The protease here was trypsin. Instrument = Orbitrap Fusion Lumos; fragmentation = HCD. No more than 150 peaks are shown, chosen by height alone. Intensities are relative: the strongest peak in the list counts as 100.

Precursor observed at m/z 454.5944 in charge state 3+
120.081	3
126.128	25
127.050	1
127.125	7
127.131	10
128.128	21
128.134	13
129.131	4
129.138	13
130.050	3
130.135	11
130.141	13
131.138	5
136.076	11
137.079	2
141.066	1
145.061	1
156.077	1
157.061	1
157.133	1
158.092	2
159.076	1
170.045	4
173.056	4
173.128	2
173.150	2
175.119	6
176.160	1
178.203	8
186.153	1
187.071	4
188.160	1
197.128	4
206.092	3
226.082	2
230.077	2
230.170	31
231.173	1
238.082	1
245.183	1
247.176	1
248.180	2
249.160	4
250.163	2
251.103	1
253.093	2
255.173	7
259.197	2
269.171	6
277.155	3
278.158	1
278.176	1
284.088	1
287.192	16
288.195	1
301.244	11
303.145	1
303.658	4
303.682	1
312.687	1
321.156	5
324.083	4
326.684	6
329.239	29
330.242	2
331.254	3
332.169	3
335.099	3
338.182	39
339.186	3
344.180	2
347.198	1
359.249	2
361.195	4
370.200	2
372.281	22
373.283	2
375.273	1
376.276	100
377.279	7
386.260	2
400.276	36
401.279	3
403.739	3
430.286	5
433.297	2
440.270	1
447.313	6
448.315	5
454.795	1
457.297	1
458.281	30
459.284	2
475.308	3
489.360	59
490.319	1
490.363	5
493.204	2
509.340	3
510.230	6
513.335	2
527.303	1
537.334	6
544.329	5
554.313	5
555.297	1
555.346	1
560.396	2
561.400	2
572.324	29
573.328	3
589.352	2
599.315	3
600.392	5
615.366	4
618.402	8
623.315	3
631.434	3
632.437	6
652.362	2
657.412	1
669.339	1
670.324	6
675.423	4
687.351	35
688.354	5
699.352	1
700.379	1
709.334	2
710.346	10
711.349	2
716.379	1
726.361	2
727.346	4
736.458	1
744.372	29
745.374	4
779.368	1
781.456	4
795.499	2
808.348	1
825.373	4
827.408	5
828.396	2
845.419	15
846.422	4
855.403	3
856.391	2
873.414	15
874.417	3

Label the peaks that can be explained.
376.276 y1, 489.360 y2, 687.351 b4, 230.170 tag ion, 458.281 b2, 572.324 b3, 744.372 b5, 329.239 b1, 126.128 reporter, 128.128 reporter, 845.419 a6, 873.414 b6, 128.134 reporter, 130.141 reporter, 129.138 reporter, 130.135 reporter, 301.244 a1, 127.131 reporter, 618.402 y3, 127.125 reporter, 377.279 y1 isotope, 670.324 b4-NH3, 490.363 y2 isotope, 544.329 a3, 131.138 reporter, 600.392 y3-H2O, 554.313 b3-H2O, 430.286 a2, 688.354 b4 isotope, 129.131 reporter, 727.346 b5-NH3, 745.374 b5 isotope, 173.056 int. DG, 187.071 int. GE, 846.422 a6 isotope, 675.423 y4, 855.403 b6-H2O, 874.417 b6 isotope, 573.328 b3 isotope, 459.284 b2 isotope, 359.249 y1-NH3, 726.361 b5-H2O, 856.391 b6-NH3, 330.242 b1 isotope, 230.077 int. ND, 669.339 b4-H2O, 145.061 int. DG-CO, 555.297 b3-NH3, 231.173 tag ion isotope, 245.183 y2 2+, 440.270 b2-H2O, 159.076 int. GE-CO, 657.412 y4-H2O, 716.379 a5

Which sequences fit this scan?
(tmt)-VENDGELK(tmt), probability 99%